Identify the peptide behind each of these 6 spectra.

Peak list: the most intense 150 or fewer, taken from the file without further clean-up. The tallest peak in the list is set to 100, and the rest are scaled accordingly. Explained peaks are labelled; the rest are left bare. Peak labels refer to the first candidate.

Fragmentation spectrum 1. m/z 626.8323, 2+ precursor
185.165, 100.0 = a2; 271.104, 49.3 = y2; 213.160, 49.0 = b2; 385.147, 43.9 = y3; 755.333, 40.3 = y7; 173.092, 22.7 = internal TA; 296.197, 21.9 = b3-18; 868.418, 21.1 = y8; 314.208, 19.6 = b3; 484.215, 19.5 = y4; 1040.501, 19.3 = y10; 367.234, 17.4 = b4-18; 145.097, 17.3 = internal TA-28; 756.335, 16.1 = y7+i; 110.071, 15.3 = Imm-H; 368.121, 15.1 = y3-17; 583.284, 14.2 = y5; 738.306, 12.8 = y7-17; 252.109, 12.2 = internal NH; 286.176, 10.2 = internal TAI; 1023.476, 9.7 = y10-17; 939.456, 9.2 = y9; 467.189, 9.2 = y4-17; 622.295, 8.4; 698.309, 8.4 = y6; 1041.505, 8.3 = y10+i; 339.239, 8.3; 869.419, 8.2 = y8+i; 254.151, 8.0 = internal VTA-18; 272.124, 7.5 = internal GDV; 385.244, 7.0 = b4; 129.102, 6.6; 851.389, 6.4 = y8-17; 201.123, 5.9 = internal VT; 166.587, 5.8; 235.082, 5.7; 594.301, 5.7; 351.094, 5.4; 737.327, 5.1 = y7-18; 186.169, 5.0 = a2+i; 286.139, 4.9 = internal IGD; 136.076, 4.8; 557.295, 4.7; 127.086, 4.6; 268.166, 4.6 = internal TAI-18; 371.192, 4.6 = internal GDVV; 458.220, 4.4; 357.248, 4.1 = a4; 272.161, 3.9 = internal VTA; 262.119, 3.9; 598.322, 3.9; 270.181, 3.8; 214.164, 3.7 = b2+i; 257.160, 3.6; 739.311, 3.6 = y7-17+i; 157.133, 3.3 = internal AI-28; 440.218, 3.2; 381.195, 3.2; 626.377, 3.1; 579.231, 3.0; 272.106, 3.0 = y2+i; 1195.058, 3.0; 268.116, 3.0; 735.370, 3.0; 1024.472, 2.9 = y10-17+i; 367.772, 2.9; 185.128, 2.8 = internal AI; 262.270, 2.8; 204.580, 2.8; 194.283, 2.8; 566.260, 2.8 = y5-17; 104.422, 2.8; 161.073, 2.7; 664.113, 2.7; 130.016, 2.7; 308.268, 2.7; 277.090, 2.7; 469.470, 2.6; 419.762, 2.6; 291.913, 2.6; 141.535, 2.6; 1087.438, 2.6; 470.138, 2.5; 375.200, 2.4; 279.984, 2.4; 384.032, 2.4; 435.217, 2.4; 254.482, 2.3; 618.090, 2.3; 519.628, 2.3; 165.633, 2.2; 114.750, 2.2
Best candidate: LVTAIGDVVNHD - firm
Modifications: none
Molecular formula: C54H89N15O19
Monoisotopic mass: 1251.6459 Da
Bond coverage: 9 of 11

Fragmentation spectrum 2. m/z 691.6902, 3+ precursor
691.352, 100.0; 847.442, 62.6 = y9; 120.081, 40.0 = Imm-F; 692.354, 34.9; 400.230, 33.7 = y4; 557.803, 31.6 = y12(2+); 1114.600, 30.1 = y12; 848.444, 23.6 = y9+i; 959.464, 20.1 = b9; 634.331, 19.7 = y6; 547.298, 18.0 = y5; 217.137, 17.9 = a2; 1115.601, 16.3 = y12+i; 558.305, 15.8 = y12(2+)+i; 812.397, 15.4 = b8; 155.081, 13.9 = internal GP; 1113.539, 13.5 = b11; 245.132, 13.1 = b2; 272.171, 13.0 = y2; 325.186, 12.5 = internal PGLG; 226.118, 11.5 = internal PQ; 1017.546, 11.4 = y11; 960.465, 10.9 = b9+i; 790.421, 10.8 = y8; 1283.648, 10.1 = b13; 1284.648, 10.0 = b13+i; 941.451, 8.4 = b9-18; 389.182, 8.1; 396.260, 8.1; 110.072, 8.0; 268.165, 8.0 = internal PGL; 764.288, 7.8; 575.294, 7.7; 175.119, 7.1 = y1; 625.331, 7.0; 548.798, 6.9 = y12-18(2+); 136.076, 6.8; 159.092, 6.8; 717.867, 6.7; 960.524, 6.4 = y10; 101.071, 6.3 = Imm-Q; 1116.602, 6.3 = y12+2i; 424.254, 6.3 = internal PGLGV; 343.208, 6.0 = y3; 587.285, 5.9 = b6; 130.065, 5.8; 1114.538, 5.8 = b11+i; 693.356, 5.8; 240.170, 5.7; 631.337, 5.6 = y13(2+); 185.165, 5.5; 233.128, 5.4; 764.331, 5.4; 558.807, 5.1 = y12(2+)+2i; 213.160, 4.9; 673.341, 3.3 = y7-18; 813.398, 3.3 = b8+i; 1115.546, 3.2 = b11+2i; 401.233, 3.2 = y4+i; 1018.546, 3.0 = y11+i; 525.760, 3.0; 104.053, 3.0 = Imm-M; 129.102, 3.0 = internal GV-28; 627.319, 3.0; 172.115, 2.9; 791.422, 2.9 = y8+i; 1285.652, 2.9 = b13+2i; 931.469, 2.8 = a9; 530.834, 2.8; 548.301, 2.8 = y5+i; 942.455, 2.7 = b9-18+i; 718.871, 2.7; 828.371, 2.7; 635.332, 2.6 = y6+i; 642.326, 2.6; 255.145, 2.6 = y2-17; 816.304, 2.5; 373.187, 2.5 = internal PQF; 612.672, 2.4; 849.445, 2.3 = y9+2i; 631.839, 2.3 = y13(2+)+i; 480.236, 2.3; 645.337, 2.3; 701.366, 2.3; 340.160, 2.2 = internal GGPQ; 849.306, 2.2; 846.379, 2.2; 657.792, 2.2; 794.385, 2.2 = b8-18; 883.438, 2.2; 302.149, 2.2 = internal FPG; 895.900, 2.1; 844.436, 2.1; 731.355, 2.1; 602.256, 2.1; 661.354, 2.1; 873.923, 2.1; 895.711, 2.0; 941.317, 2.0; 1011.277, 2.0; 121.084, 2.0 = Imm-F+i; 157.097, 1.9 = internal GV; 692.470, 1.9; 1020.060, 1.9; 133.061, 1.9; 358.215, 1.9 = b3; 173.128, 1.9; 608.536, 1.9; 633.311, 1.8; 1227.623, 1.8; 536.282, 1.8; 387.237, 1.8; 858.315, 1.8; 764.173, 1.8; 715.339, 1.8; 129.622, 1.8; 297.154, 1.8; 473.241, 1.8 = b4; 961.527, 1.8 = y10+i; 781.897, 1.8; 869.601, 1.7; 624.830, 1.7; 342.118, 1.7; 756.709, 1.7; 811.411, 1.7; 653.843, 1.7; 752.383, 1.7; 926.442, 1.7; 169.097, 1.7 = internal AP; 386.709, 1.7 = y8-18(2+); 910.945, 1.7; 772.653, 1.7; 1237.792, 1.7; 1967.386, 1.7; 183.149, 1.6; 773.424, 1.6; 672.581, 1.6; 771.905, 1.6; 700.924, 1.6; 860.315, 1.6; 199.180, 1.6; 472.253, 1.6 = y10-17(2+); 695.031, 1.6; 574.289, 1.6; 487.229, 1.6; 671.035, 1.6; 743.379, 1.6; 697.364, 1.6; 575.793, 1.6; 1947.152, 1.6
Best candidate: MLLDGGPQFPGLGVGSFGAPR - firm
Modifications: none
Molecular formula: C94H145N25O26S
Monoisotopic mass: 2072.0513 Da
Bond coverage: 16 of 20

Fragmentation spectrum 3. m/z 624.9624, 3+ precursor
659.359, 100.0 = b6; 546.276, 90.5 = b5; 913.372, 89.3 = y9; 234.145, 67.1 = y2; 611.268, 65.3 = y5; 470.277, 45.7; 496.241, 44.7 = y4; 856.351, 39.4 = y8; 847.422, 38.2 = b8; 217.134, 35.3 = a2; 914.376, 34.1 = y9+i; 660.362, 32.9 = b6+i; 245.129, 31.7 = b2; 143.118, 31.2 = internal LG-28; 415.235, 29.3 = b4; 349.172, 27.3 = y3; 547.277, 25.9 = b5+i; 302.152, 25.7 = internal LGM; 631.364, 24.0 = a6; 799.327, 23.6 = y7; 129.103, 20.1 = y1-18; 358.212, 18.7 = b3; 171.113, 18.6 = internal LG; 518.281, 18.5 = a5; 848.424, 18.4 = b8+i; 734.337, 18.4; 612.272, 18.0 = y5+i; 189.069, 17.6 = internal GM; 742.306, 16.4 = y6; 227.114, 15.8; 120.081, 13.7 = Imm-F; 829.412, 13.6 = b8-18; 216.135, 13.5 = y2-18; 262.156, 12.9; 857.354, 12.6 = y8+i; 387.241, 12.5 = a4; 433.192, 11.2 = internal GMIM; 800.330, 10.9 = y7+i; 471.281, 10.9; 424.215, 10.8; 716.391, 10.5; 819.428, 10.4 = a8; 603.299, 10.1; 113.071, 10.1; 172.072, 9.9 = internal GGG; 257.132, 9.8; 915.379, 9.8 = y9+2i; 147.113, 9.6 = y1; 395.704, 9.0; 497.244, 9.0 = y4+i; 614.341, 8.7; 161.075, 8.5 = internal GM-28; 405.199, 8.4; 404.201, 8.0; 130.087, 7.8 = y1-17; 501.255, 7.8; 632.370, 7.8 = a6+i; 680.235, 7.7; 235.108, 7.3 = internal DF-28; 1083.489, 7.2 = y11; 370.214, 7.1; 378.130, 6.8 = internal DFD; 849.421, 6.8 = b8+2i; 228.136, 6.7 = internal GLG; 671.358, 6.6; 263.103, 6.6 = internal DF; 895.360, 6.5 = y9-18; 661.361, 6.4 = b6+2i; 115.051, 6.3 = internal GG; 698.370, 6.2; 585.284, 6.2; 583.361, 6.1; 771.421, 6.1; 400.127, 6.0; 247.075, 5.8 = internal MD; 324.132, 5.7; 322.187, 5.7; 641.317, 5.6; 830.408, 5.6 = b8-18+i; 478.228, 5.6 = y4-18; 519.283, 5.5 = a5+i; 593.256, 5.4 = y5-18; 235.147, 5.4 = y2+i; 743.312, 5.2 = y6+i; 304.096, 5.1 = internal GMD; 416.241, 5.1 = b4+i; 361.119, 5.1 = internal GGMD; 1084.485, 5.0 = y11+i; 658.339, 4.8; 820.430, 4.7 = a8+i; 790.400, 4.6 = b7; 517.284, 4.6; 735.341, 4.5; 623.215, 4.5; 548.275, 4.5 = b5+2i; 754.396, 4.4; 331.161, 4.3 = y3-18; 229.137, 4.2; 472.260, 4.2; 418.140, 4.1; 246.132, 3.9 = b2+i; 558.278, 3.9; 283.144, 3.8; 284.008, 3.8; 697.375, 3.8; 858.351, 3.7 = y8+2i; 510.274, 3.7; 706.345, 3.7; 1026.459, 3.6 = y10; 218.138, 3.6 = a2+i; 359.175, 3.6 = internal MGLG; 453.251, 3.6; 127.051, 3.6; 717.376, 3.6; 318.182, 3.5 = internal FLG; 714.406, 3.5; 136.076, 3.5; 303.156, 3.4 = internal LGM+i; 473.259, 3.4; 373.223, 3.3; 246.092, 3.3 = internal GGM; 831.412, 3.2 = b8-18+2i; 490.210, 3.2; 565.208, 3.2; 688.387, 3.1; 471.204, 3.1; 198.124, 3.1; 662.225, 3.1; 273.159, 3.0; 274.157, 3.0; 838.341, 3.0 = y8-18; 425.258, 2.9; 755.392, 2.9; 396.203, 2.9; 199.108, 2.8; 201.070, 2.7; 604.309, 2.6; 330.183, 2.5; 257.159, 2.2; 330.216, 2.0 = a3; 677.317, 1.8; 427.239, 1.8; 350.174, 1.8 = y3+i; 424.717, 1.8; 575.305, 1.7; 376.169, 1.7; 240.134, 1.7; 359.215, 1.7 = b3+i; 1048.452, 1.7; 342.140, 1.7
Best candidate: PFLGMIMGLGGGMDFDSK - firm
Modifications: none
Molecular formula: C83H129N19O24S3
Monoisotopic mass: 1871.8620 Da
Bond coverage: 16 of 17

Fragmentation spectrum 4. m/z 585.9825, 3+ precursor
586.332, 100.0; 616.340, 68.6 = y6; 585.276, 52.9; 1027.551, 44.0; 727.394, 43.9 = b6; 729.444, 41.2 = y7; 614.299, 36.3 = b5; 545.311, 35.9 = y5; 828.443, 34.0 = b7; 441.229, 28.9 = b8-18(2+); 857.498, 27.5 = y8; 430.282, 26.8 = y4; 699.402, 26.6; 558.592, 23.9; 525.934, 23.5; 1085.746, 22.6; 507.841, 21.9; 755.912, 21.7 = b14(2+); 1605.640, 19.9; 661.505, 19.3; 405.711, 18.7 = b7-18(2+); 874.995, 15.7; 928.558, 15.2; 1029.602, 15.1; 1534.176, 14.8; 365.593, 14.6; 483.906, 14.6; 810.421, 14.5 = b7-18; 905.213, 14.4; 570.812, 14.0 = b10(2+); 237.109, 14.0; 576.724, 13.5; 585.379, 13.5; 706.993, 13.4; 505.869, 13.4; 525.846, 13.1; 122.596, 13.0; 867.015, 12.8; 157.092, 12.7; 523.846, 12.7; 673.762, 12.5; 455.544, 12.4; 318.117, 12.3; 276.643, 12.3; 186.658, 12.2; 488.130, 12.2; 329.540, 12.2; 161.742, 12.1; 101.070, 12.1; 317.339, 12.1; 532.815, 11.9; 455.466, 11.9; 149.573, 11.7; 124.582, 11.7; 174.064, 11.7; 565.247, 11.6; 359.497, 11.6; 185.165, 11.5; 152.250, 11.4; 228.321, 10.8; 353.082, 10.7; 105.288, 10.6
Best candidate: DRVDQLTAQLADLAAR - good
Modifications: none
Molecular formula: C73H126N24O26
Monoisotopic mass: 1754.9275 Da
Bond coverage: 9 of 15

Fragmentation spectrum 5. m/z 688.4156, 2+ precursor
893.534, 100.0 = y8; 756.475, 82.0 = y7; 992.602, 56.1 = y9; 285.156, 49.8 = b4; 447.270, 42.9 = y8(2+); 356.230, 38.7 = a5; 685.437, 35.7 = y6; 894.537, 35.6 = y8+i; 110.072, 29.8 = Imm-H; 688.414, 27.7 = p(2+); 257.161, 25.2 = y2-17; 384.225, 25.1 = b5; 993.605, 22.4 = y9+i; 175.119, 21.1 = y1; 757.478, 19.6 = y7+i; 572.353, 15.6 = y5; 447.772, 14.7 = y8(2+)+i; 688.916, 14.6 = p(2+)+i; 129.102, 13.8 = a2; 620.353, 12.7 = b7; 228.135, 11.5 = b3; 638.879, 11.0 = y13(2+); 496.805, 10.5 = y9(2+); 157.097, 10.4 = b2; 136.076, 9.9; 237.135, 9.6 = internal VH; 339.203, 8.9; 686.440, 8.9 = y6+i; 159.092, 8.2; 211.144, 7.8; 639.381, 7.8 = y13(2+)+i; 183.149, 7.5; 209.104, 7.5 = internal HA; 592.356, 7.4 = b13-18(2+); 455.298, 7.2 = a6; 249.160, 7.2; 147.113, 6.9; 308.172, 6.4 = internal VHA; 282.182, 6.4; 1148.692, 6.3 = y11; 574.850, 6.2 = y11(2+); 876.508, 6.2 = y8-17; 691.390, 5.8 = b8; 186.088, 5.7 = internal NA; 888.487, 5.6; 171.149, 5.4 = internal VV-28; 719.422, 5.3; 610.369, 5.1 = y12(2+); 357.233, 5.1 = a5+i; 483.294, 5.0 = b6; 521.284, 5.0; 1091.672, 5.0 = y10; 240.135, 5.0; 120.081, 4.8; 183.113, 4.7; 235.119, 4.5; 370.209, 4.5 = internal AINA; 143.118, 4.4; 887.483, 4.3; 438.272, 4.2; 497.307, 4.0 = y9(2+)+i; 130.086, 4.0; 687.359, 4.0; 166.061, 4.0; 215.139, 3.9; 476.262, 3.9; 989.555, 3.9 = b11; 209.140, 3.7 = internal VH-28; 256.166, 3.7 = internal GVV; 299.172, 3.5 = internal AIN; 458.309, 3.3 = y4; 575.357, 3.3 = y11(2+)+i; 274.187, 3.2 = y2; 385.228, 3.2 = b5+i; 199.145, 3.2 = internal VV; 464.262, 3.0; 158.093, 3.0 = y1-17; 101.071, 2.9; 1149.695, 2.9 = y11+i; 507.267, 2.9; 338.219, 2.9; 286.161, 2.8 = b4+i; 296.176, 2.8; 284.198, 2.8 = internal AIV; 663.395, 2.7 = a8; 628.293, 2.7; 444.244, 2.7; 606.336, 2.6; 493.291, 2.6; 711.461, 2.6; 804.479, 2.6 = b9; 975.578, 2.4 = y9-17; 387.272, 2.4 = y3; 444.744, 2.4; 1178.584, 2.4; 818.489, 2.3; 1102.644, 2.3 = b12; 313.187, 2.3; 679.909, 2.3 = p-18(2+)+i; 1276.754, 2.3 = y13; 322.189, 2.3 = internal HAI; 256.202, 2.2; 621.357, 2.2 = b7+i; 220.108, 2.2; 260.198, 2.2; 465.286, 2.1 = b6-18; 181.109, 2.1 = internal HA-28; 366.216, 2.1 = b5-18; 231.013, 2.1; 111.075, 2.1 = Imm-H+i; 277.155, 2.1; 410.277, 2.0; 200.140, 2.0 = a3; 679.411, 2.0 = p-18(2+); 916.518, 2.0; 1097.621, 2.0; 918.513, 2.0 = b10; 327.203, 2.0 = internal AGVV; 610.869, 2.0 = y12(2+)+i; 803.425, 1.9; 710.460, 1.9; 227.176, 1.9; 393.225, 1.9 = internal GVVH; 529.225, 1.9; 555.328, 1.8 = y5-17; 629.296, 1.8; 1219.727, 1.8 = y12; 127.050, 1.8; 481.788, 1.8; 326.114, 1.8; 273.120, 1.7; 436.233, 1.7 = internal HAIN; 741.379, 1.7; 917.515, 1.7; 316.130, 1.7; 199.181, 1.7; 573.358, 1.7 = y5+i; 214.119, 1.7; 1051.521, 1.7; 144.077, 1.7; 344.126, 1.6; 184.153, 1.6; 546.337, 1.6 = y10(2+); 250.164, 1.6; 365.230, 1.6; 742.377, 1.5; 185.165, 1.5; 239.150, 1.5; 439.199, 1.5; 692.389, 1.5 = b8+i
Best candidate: VGAGVVHAINAIVR - firm
Modifications: none
Molecular formula: C61H106N20O16
Monoisotopic mass: 1374.8096 Da
Bond coverage: 13 of 13

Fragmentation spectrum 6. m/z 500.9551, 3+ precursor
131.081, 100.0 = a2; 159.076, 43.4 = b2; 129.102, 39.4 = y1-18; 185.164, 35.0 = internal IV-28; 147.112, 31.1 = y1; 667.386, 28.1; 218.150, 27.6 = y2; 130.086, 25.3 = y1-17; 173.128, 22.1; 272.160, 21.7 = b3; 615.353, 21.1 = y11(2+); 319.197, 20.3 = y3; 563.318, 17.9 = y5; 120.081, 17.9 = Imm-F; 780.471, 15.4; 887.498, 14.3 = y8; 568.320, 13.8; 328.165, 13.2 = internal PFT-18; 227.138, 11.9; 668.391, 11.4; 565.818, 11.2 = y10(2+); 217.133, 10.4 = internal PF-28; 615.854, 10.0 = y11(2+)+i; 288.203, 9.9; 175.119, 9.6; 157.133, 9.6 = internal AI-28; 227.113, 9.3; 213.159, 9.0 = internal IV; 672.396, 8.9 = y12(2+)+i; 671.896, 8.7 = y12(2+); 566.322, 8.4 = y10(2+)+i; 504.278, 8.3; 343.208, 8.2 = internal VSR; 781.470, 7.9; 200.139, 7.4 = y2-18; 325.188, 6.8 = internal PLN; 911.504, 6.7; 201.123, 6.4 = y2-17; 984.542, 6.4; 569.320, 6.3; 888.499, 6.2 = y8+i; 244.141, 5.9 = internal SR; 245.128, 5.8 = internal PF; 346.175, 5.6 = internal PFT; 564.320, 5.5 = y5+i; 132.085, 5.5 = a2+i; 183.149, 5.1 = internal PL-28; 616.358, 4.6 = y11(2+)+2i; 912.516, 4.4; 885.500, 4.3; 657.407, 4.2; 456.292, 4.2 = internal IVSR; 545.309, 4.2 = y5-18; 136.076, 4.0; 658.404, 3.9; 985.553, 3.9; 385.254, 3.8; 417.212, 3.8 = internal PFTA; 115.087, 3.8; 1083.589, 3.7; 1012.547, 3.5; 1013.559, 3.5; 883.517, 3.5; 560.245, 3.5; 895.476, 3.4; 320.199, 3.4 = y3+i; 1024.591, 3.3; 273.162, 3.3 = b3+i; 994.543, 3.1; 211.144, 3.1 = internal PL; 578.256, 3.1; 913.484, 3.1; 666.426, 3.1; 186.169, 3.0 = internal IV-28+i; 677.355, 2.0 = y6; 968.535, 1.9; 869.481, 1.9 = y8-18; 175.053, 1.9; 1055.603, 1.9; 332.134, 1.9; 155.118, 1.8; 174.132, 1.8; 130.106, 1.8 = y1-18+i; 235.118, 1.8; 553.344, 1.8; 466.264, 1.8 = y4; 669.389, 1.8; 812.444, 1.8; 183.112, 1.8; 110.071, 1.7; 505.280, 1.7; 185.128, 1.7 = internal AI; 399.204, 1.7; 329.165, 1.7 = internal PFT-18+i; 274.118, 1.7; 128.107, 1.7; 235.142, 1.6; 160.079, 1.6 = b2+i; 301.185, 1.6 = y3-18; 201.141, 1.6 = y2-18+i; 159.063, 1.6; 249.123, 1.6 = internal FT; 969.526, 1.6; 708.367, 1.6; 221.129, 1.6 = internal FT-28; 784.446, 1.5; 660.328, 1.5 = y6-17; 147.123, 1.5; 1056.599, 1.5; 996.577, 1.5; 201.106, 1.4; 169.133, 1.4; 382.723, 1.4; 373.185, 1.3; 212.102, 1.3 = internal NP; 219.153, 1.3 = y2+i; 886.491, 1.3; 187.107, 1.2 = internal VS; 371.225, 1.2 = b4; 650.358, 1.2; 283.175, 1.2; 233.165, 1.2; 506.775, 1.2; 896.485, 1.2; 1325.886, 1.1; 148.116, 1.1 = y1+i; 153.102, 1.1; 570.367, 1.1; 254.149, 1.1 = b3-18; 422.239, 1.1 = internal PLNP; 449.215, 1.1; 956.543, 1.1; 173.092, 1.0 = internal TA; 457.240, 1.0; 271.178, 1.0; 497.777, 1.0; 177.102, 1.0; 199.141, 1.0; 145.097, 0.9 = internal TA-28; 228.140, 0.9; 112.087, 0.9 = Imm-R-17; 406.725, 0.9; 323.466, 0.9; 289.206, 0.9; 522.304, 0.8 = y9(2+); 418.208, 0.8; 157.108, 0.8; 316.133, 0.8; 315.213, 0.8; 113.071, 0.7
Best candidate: SAIVSRPLNPFTAK - firm
Modifications: none
Molecular formula: C68H113N19O19
Monoisotopic mass: 1499.8460 Da
Bond coverage: 11 of 13

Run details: Sample from Homo sapiens. The technique used to fragment the peptides was HCD.